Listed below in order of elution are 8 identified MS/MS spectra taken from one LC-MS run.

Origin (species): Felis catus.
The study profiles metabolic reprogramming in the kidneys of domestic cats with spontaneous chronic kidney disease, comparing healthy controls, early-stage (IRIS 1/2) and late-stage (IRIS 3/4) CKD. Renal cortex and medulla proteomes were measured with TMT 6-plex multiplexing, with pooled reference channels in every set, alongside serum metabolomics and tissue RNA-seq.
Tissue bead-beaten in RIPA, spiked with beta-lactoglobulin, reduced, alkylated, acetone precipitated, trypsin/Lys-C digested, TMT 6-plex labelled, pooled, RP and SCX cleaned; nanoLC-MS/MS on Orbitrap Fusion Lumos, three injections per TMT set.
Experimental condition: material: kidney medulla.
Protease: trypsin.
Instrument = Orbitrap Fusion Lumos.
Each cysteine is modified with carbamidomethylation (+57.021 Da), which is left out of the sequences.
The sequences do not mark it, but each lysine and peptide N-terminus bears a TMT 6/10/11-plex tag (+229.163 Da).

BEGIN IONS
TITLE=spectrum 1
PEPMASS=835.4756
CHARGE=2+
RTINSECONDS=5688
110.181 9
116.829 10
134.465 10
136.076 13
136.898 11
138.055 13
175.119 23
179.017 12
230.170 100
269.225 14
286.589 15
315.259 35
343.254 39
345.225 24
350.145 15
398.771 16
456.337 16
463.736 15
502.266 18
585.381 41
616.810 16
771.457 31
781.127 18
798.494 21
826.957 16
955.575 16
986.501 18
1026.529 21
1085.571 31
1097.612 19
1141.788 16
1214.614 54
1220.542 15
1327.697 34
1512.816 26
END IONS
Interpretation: LIEVNGQNVEGLR
Estimated confidence: 0.99
Close rivals: none close
Elemental formula: C69[13C]4H125N20[15N]O23 | Calculated mass: 1668.9362 Da | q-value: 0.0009 | Protein: NHERF family PDZ scaffold protein 2 (NHERF2, A0ABI7W9G7) | Species: Felis catus
Marked peaks:
230.170 whole tag
1214.614 y11
585.381 b3
343.254 b1
315.259 a1
1327.697 y12
1085.571 y10
345.225 y3
175.119 y1
798.494 b5
1097.612 b8
986.501 y9
456.337 b2
826.957 precursor-NH3++

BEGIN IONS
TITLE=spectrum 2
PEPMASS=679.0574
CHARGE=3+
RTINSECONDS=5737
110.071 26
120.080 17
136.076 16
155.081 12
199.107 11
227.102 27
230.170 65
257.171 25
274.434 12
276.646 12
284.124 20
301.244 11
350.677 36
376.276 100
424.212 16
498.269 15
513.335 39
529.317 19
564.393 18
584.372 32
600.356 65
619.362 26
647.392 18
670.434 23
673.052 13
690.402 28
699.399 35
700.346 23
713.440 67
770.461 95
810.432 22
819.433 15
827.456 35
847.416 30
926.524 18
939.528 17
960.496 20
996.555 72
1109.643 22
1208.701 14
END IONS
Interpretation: VEAALGPELVQDAHK
Estimated confidence: 0.99
Close rivals: none close
Elemental formula: C85[13C]8H153N21[15N]2O27 | Calculated mass: 2034.1515 Da | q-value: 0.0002 | Protein: glutathione transferase (LOC101092550, A0ABI7XWY5) | Species: Felis catus
Marked peaks:
376.276 y1
770.461 b6
996.555 b8
713.440 b5
230.170 whole tag
600.356 b4
513.335 y2
699.399 y4
827.456 y5
584.372 y3
227.102 internal PE
110.071 immonium H
257.171 y2++
1109.643 b9
810.432 y5-NH3
284.124 internal GPE
529.317 b3
926.524 y6
1208.701 b10
673.052 precursor-H2O+++
155.081 internal GP
301.244 a1
199.107 internal PE-CO
Probably mixed in: HMMAFIEQEANEK/3 at m/z 679.35, with b2 498.269, y3 619.362, y4 690.402, b4 700.346, b5 847.416, b6 960.496

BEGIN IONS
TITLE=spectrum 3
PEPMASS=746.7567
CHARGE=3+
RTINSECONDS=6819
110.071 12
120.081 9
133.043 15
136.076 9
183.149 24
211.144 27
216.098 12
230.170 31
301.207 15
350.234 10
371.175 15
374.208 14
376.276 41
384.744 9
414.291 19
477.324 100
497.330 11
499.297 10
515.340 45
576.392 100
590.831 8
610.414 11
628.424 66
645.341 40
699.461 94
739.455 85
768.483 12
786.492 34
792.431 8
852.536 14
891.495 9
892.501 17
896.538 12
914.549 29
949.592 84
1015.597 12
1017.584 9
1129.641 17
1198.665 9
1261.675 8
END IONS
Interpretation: AITIASQTNCPLYVTK
Estimated confidence: 0.99
Close rivals: none close
Elemental formula: C94[13C]8H170N22[15N]2O29S | Calculated mass: 2237.2495 Da | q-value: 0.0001
Marked peaks:
576.392 y3
477.324 y2
699.461 b5
739.455 y4
949.592 y6
628.424 b4
515.340 b3
376.276 y1
786.492 b6
230.170 whole tag
914.549 b7
211.144 internal PL
183.149 internal PL-CO
414.291 b2
1129.641 b9
301.207 b1
133.043 immonium C(cam)
371.175 internal CPL
374.208 internal PLY
852.536 y5
216.098 internal SQ
1015.597 b8
896.538 b7-H2O
768.483 b6-H2O
497.330 b3-H2O
610.414 b4-H2O
136.076 immonium Y

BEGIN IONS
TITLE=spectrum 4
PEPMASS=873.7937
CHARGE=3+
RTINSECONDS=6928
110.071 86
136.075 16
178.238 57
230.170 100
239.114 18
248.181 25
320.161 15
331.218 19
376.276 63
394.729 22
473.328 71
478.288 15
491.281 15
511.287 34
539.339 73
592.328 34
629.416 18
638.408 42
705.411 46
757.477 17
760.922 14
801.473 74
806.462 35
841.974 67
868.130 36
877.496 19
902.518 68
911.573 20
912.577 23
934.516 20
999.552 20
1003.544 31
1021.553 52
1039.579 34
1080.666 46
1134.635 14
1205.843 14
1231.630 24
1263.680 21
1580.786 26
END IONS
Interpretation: TFNLTAGSLESTEHTYVYK
Estimated confidence: 0.99
Close rivals: none close
Elemental formula: C113[13C]8H185N25[15N]2O37 | Calculated mass: 2618.3634 Da | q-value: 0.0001 | Protein: Pyridoxal-dependent decarboxylase domain-containing protein 1 (PDXDC1, A0ABI7Y0Y9) | Species: Felis catus
Marked peaks:
230.170 whole tag
110.071 immonium H
801.473 y4
539.339 y2
902.518 y5
376.276 y1
1021.553 b8
705.411 b4
638.408 y3
806.462 b5
511.287 y6-H2O++
592.328 b3
1039.579 y6
1003.544 b8-H2O
1580.786 b13
1263.680 b10
934.516 b7
877.496 b6
331.218 b1
239.114 internal HT
136.075 immonium Y
478.288 b2
1134.635 b9

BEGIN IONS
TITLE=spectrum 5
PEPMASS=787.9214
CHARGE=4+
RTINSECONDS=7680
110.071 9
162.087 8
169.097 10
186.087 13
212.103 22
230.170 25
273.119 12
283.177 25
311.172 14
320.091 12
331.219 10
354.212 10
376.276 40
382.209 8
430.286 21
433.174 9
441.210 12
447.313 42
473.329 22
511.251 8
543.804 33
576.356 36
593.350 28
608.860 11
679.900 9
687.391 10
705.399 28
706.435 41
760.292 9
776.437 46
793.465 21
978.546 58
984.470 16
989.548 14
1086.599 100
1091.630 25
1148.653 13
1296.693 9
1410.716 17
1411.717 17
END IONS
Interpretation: TVYISGQIGM(+15.99)DPASGQLVPGGVAEEAK
Estimated confidence: 0.99
Close rivals: none close
Elemental formula: C132[13C]8H228N32[15N]2O45S | Calculated mass: 3147.6528 Da | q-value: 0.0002 | Protein: 2-iminobutanoate/2-iminopropanoate deaminase (A0ABI7YKF6) | Species: Felis catus
Marked peaks:
1086.599 y9
978.546 b7
776.437 y5
447.313 y2
706.435 b4
376.276 y1
576.356 y3
543.804 y9++
705.399 y4
593.350 b3
230.170 whole tag
1091.630 b8
212.103 internal PGG
430.286 b2
793.465 b5
1411.717 b11 iso1
1410.716 b11
311.172 internal VPGG
989.548 y8
1148.653 b9
186.087 internal GQ
441.210 internal PASGQ
273.119 internal SGQ
320.091 internal GM(+15.99)D
169.097 internal PA
687.391 y4-H2O
331.219 b1
433.174 internal IGM(+15.99)D
382.209 internal PGGVA
511.251 internal PGGVAE

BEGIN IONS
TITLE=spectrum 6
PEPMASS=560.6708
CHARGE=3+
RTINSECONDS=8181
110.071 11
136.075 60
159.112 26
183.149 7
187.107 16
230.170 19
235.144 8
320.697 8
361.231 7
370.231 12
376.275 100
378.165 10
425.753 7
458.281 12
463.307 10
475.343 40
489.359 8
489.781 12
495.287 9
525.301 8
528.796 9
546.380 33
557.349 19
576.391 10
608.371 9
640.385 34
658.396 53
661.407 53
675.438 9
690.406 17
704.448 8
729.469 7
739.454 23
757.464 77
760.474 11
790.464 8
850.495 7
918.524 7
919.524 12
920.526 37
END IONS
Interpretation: DLVTVYVDAVK
Estimated confidence: 0.99
Close rivals: none close
Elemental formula: C72[13C]8H132N14[15N]2O22 | Calculated mass: 1678.9911 Da | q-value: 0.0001 | Protein: Apolipoprotein A-I (APOA1, A0ABI7YH13) | Species: Felis catus
Marked peaks:
376.275 y1
757.464 b5
136.075 immonium Y
661.407 y4
658.396 b4
475.343 y2
920.526 b6
640.385 b4-H2O
546.380 y3
739.454 b5-H2O
230.170 whole tag
557.349 b3
458.281 b2
760.474 y5
378.165 internal YVD
729.469 a5

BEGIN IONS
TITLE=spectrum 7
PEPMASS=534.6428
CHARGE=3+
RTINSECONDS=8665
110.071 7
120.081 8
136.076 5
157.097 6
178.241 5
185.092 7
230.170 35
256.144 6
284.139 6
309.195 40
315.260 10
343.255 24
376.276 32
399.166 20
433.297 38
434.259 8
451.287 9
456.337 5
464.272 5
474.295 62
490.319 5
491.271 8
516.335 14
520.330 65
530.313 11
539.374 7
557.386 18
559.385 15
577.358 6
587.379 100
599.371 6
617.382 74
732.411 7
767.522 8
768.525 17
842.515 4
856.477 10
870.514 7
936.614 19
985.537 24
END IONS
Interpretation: IMLPWDPSGK
Estimated confidence: 0.99
Close rivals: none close
Elemental formula: C69[13C]8H122N14[15N]2O18S | Calculated mass: 1600.9053 Da | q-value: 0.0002
Marked peaks:
587.379 b3
617.382 y4
520.330 y3
474.295 b2
309.195 y4++
433.297 y2
230.170 whole tag
376.276 y1
343.255 b1
985.537 b6
399.166 internal PWD
559.385 a3
315.260 a1
732.411 y5
185.092 internal PS
870.514 b5
256.144 internal PW-CO
599.371 y4-H2O
157.097 internal PS-CO
284.139 internal PW
842.515 a5

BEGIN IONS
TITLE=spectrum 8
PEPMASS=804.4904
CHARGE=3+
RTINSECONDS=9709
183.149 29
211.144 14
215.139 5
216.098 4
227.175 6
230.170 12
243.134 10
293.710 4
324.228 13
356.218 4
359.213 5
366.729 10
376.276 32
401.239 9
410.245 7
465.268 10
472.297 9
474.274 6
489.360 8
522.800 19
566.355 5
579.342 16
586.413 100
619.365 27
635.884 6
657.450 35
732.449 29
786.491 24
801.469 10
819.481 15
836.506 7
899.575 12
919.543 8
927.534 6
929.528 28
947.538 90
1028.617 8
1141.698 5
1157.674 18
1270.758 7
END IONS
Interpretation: EIFLSQPILLELEAPLK
Estimated confidence: 0.99
Close rivals: none close
Elemental formula: C109[13C]8H193N21[15N]2O30 | Calculated mass: 2410.4493 Da | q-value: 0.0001
Marked peaks:
586.413 y3
947.538 b6
657.450 y4
376.276 y1
183.149 internal PI-CO
732.449 b4
929.528 b6-H2O
619.365 b3
786.491 y5
1157.674 b8
819.481 b5
211.144 internal PI
324.228 internal PIL
899.575 y6
230.170 whole tag
243.134 internal LE
801.469 b5-H2O
472.297 b2
1028.617 y7
919.543 a6
489.360 y2
1270.758 b9
227.175 internal IL
359.213 b1
1141.698 y8
566.355 internal PILLE
215.139 internal LE-CO
216.098 internal SQ
356.218 internal LLE
293.710 y3++